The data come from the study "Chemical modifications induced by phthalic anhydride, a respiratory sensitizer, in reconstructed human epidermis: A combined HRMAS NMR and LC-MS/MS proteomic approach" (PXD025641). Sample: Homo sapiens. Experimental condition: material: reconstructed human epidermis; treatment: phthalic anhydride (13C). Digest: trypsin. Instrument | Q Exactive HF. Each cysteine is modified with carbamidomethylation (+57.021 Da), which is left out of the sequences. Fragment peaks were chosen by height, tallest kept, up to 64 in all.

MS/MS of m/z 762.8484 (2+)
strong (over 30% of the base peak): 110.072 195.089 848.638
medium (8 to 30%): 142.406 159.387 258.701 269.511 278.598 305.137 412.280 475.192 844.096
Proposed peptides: {"HGQSGHGQSTQTGSR": "60%"}
What each peak is: {"110.07": "imm(H)", "195.09": "b2", "305.14": "b3-H2O"}